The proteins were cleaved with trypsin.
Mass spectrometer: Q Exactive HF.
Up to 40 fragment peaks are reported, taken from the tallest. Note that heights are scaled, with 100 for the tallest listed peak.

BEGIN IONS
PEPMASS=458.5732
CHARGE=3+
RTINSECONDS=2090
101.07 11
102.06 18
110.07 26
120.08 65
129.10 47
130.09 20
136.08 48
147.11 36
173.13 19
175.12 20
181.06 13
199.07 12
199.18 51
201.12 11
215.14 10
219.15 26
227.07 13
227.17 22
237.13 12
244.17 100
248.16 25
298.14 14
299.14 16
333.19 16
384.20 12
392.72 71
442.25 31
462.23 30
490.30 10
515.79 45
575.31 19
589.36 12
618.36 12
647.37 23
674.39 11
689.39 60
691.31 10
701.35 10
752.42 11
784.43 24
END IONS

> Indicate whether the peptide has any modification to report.
No, nothing to report.

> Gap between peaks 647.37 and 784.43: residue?
Peak-to-peak difference 137.06; matches histidine (H), residue mass 137.06.

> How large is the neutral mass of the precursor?
1372.698 Da, from (m/z − 1.00728) × 3.

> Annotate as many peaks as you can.
392.72	y7(2+)
120.08	imm(F)
129.10	y1-18
515.79	y9(2+)
147.11	y1
442.25	y8(2+)
110.07	imm(H)
248.16	y2
784.43	y7
647.37	y6
130.09	y1-17
102.06	a1
227.07	b2-18
384.20	y7-17(2+)
101.07	imm(Q)

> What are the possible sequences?
EDVFVHQSAITK, probability 99%